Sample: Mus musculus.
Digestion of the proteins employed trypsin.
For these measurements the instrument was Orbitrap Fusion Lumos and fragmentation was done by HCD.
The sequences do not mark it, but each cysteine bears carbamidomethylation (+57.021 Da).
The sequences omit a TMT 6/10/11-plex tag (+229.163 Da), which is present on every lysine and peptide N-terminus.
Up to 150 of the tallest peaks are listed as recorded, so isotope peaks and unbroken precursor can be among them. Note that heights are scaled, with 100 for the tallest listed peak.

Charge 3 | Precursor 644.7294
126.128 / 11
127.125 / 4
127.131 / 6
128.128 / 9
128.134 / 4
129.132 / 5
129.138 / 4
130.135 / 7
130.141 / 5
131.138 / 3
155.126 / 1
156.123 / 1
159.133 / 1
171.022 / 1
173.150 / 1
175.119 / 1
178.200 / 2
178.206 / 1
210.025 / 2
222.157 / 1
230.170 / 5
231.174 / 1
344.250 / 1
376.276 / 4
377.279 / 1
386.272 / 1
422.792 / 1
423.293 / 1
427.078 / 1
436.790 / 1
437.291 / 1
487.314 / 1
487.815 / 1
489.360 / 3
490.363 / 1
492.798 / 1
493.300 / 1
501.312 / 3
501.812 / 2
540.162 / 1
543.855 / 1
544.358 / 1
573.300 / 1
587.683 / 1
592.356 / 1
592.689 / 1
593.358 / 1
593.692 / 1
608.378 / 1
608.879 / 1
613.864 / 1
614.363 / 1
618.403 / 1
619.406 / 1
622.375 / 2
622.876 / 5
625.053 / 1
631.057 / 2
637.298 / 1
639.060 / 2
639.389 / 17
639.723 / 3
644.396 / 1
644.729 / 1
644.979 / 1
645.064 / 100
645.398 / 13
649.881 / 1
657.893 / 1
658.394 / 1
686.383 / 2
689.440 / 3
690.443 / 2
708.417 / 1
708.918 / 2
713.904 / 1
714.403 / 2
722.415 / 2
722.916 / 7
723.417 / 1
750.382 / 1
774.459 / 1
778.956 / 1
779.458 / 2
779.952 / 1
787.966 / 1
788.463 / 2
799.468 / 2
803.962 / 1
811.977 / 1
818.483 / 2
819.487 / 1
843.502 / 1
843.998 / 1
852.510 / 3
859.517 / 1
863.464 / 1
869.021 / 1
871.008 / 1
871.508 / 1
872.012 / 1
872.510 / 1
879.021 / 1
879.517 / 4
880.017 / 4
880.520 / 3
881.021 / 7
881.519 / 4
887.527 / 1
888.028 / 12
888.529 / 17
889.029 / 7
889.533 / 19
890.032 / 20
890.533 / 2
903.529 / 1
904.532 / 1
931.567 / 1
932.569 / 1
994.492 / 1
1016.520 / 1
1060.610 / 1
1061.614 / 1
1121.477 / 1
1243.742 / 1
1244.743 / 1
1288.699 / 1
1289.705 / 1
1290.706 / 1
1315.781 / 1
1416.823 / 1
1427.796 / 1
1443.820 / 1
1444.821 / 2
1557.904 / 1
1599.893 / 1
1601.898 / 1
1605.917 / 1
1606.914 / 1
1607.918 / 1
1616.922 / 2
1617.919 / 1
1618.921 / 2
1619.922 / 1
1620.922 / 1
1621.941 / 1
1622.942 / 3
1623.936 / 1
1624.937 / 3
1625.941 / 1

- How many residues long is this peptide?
  The peptide has 10 residues.

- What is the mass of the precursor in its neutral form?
  With 1.00728 as the proton mass, (m/z − 1.00728) × 3 = 1931.166 Da.

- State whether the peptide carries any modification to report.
  No, there is none to report.

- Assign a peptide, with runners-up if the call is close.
  #1 RKEEIEAEIK - 0.99

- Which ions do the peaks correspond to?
  126.13	reporter
127.13	reporter
127.13	reporter
128.13	reporter
128.13	reporter
129.13	reporter
129.14	reporter
130.14	reporter
130.14	reporter
131.14	reporter
230.17	cleaved tag
231.17	cleaved tag isotope
376.28	y1
377.28	y1 isotope
386.27	b1
436.79	b3²⁺
437.29	b3²⁺ isotope
489.36	y2
490.36	y2 isotope
492.80	b4-NH3²⁺
493.30	b4-NH3²⁺ isotope
501.31	b4²⁺
501.81	b4²⁺ isotope
613.86	b6-NH3²⁺
618.40	y3
619.41	y3 isotope
622.38	b6²⁺
639.06	prec-NH3³⁺
644.73	prec³⁺
657.89	b7²⁺
689.44	y4
690.44	y4 isotope
713.90	b8-NH3²⁺
722.42	b8²⁺
778.96	b9²⁺
818.48	y5
819.49	y5 isotope
931.57	y6
932.57	y6 isotope
1060.61	y7
1243.74	b6
1244.74	b6 isotope
1443.82	b8

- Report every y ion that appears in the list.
  y1, y2, y3, y4, y5, y6 and y7.

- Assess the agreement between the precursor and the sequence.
  Calculated m/z: 644.7293; error: +0.2 ppm.